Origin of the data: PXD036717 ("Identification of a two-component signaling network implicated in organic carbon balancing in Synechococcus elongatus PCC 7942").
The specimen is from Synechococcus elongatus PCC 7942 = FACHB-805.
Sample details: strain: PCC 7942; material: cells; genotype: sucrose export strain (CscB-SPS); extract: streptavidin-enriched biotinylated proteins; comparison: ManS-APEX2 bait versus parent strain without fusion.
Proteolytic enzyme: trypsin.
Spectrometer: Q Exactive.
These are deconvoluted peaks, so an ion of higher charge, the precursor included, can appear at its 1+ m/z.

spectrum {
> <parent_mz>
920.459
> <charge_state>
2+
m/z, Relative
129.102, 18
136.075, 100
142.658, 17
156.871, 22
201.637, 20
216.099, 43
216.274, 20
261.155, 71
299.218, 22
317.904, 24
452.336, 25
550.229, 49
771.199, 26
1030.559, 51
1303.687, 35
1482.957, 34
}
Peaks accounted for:
m/z 261.155: y2
m/z 1030.559: y10
m/z 1303.687: y13
m/z 216.099: b2
m/z 129.102: y1-18
m/z 136.075: immonium Y
Peptide matches: {"QSSYASVSGNLSAEVVNK": 0.60, "something else": 0.40}